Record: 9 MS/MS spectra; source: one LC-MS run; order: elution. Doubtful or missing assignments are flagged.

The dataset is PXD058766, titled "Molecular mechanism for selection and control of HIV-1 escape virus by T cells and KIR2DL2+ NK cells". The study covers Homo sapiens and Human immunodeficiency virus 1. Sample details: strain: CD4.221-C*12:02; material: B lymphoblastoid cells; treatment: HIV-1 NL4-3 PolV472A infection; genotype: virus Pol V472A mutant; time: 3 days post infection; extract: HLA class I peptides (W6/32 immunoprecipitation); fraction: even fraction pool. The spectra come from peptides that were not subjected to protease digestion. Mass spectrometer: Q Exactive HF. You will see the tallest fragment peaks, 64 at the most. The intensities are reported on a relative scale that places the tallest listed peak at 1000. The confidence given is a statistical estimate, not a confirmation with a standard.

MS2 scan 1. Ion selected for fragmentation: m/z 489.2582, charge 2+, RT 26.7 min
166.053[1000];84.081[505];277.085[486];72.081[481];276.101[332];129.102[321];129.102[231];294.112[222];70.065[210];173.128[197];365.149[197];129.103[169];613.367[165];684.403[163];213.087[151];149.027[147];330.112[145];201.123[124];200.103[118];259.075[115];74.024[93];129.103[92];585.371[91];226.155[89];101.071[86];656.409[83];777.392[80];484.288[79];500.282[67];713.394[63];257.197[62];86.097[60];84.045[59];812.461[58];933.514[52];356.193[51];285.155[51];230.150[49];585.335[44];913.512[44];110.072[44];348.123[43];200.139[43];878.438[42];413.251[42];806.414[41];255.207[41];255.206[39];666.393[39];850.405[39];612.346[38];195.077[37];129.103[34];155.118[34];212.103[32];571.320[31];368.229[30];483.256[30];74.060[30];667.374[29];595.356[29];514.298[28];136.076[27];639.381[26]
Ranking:
1. VTKGNIAQM[Oxidation] [0.99]
Chemical formula: C40H72N12O14S
Precursor mass error: +0.7 ppm
Bond coverage: 6 of 8
Protein's organism: Homo sapiens
Precursor neutral mass: 976.502 Da
Residues whose order the peaks leave open: K3-N5
Annotated peaks: 166.05 -> y(1) | 84.08 -> Imm-K-NH3 | 277.09 -> y(2)-NH3 | 72.08 -> Imm-V | 276.10 -> y(2)-H2O | 294.11 -> y(2) | 173.13 -> a(2) | 365.15 -> y(3) | 613.37 -> b(6) | 684.40 -> b(7) | 201.12 -> b(2) | 200.10 -> int. AQ | 585.37 -> a(6) | 101.07 -> Imm-Q | 656.41 -> a(7) | 777.39 -> y(7) | 500.28 -> b(5) | 713.39 -> y(7)-CH4SO | 86.10 -> Imm-L/I | 84.05 -> Imm-Q-NH3 | 812.46 -> b(8) | 356.19 -> int. GNIA | 285.16 -> int. GNI | 230.15 -> int. TK | 348.12 -> y(3)-NH3 | 878.44 -> y(8) | 413.25 -> int. KGNI | 666.39 -> b(7)-H2O | 368.23 -> b(4)-H2O | 483.26 -> b(5)-NH3 | 74.06 -> Imm-T | 667.37 -> b(7)-NH3 | 595.36 -> b(6)-H2O

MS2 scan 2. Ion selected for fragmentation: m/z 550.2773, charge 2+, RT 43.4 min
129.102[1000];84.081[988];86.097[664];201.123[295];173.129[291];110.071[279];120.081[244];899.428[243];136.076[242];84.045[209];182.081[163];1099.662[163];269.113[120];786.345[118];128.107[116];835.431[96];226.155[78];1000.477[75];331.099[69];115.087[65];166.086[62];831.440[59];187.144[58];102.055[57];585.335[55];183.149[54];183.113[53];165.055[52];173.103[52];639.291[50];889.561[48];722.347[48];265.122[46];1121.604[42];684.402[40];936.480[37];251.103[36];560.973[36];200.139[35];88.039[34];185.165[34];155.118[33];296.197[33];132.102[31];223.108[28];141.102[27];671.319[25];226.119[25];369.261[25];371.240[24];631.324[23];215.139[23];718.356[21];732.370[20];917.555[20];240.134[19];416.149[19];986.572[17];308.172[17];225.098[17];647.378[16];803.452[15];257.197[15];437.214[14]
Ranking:
1. VTIDRVM[Oxidation]SY [0.99]
Chemical formula: C47H78N12O16S
Precursor mass error: +1.9 ppm
Bond coverage: 8 of 8
Protein's organism: Homo sapiens
Precursor neutral mass: 1098.540 Da
Residues whose order the peaks leave open: none
Annotated peaks: 86.10 -> Imm-L/I | 201.12 -> b(2) | 173.13 -> a(2) | 899.43 -> y(7) | 136.08 -> Imm-Y | 182.08 -> y(1) | 269.11 -> y(2) | 786.35 -> y(6) | 835.43 -> y(7)-CH4SO | 1000.48 -> y(8) | 831.44 -> b(7) | 585.34 -> b(5) | 183.11 -> b(2)-H2O | 722.35 -> y(6)-CH4SO | 684.40 -> b(6) | 936.48 -> y(8)-CH4SO | 251.10 -> y(2)-H2O | 88.04 -> Imm-D | 296.20 -> b(3)-H2O | 671.32 -> y(5) | 416.15 -> y(3)

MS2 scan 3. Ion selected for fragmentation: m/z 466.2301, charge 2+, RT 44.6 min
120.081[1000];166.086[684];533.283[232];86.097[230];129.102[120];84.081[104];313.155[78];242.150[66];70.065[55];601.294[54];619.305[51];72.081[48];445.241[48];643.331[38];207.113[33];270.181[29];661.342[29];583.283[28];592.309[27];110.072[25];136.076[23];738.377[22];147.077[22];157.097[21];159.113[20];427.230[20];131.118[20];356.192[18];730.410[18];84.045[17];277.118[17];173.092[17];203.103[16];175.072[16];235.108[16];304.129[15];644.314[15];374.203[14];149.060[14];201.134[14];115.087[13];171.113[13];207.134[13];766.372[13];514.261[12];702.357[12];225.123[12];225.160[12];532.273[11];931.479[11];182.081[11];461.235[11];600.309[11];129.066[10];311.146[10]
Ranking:
1. SSKAASSFF [0.99]
Chemical formula: C42H62N10O14
Precursor mass error: +1.0 ppm
Bond coverage: 6 of 8
Protein's organism: Homo sapiens
Precursor neutral mass: 930.446 Da
Residues whose order the peaks leave open: K3-A4
Annotated peaks: 120.08 -> Imm-F | 166.09 -> y(1) | 84.08 -> Imm-K-NH3 | 313.16 -> y(2) | 601.29 -> b(7)-H2O | 619.31 -> b(7) | 445.24 -> b(5) | 207.11 -> int. SF-CO | 738.38 -> a(8) | 147.08 -> a(2) | 427.23 -> b(5)-H2O | 356.19 -> b(4)-H2O | 175.07 -> b(2) | 235.11 -> int. SF | 374.20 -> b(4) | 766.37 -> b(8) | 514.26 -> b(6)-H2O | 532.27 -> b(6)

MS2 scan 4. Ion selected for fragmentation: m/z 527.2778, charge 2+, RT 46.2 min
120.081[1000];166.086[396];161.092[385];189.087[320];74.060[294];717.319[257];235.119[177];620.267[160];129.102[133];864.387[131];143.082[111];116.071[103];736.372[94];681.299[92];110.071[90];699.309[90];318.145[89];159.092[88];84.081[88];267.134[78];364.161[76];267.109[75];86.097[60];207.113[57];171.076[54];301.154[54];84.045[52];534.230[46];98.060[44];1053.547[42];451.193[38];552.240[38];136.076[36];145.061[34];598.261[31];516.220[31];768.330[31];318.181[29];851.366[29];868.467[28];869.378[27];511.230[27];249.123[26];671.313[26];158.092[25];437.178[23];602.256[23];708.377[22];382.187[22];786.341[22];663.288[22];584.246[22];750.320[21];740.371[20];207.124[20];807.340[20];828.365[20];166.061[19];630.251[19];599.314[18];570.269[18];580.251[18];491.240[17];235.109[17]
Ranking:
1. NAKDVAHWL [0.90]
Chemical formula: C48H72N14O13
Precursor mass error: +0.7 ppm
Bond coverage: 4 of 8
Protein's organism: Homo sapiens
Precursor neutral mass: 1052.541 Da
Residues whose order the peaks leave open: N1-A2, D4-A6, W8-L9
Annotated peaks: 736.37 -> b(7) | 110.07 -> Imm-H | 159.09 -> Imm-W | 84.08 -> Imm-K-NH3 | 86.10 -> Imm-L/I | 1053.55 -> parent | 318.18 -> y(2) | 868.47 -> y(7) | 158.09 -> a(2) | 708.38 -> a(7) | 740.37 -> y(6) | 599.31 -> b(6)
Probable co-eluting peptide: TSFPHESTF, 2+, precursor 526.74. Ions: 166.09 -> y(1) | 189.09 -> b(2) | 267.13 -> y(2) | 570.27 -> b(5) | 620.27 -> y(5) | 699.31 -> b(6) | 717.32 -> y(6) | 786.34 -> b(7) | 864.39 -> y(7)

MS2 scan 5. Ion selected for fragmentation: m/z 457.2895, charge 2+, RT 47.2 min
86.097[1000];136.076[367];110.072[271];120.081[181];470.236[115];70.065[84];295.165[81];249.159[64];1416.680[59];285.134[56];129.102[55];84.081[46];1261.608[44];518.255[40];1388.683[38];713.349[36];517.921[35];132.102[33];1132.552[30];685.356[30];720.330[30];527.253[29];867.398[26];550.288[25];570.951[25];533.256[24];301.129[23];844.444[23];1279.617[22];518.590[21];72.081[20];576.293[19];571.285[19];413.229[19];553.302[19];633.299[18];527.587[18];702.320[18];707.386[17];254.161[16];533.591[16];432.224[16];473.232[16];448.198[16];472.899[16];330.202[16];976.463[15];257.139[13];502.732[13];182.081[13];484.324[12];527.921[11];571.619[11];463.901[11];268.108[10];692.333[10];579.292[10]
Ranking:
1. LTKQLPTL [0.50]
Precursor neutral mass: 912.564 Da
Annotated peaks: 86.10 -> Imm-L/I | 70.07 -> Imm-P | 84.08 -> Imm-K-NH3 | 132.10 -> y(1) | 330.20 -> y(3)
Probable co-eluting peptide: LPRTDYSFHKFHYL, 4+, precursor 456.74. Ions: 295.17 -> y(2) | 432.22 -> y(3) | 579.29 -> y(4) | 707.39 -> y(5) | 844.44 -> y(6)

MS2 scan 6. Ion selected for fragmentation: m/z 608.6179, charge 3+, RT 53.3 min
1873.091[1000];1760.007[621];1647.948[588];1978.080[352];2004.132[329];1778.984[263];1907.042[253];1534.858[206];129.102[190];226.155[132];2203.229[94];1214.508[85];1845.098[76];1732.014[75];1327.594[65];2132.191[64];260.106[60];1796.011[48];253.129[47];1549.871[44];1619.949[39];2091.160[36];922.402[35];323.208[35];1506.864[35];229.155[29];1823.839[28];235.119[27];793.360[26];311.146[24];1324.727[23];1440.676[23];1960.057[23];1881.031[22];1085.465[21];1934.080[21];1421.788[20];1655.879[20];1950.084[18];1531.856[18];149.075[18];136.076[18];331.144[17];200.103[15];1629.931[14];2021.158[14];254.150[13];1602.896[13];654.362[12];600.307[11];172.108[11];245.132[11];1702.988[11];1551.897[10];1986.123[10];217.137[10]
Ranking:
1. HARSPEDEYELLMPH [0.90]
Chemical formula: C79H118N22O26S
Precursor mass error: +0.6 ppm
Bond coverage: 7 of 14
Protein's organism: Homo sapiens
Precursor neutral mass: 1822.832 Da
Residues whose order the peaks leave open: H1-D7, P14-H15
Annotated peaks: 1214.51 -> b(10) | 1327.59 -> b(11) | 253.13 -> y(2) | 922.40 -> b(8) | 1823.84 -> parent | 235.12 -> y(2)-H2O | 793.36 -> b(7) | 1440.68 -> b(12) | 1085.47 -> b(9) | 136.08 -> Imm-Y

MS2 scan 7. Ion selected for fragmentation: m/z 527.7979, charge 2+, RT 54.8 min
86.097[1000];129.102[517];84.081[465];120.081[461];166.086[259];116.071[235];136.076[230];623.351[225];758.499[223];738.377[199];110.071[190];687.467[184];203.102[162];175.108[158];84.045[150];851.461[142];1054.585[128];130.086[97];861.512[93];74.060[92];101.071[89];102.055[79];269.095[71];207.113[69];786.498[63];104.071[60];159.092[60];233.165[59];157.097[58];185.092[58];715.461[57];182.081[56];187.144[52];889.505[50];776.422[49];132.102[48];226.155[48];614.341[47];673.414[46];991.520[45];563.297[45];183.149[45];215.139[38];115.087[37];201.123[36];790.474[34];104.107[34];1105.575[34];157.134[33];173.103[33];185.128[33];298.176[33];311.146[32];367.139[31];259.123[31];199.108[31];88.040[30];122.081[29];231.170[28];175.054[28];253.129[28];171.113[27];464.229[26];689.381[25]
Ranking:
1. RIKGFIACF [0.80]
Precursor neutral mass: 1053.581 Da
Annotated peaks: 86.10 -> Imm-L/I | 84.08 -> Imm-K-NH3 | 120.08 -> Imm-F | 166.09 -> y(1) | 758.50 -> a(7) | 687.47 -> a(6) | 1054.59 -> parent | 861.51 -> a(8) | 269.10 -> y(2) | 786.50 -> b(7) | 715.46 -> b(6) | 889.51 -> b(8)

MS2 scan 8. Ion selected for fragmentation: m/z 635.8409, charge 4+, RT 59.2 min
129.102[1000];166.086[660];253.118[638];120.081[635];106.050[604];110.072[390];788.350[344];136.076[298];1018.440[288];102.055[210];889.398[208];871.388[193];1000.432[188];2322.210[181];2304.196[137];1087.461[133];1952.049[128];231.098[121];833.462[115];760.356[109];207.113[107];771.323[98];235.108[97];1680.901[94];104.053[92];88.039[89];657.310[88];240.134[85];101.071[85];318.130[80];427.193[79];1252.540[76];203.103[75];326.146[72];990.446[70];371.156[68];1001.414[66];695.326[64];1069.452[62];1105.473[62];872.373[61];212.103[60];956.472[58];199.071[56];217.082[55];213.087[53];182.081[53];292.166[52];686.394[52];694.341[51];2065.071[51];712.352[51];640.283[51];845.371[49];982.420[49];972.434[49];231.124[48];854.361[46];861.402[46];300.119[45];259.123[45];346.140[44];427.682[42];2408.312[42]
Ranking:
1. KESYSVYVYKVLKQVHPDTGIS [0.60]
Precursor neutral mass: 2539.334 Da
Annotated peaks: 106.05 -> y(1) | 110.07 -> Imm-H | 136.08 -> Imm-Y | 102.06 -> Imm-E | 2322.21 -> b(20) | 2304.20 -> b(20)-H2O | 1952.05 -> b(16) | 833.46 -> y(15)-H2O^2 | 88.04 -> y(1)-H2O | 240.13 -> b(2)-H2O | 101.07 -> Imm-Q | 371.16 -> int. PDTG | 956.47 -> b(8) | 694.34 -> b(6)

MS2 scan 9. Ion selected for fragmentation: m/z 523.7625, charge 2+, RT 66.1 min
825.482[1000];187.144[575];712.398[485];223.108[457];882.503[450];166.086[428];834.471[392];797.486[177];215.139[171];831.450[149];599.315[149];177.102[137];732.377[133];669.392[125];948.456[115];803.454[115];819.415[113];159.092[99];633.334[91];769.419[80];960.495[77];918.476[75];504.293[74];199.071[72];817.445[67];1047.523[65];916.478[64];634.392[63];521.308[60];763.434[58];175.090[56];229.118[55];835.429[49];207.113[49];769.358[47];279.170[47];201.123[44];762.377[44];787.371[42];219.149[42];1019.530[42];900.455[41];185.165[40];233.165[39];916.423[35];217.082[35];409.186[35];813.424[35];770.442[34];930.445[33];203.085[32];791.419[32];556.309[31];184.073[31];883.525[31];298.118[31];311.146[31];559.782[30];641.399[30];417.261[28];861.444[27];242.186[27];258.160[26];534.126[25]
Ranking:
1. MASPHIMFL [0.30]
Precursor neutral mass: 1045.510 Da
Annotated peaks: 175.09 -> a(2) | 279.17 -> y(2) | 203.09 -> b(2)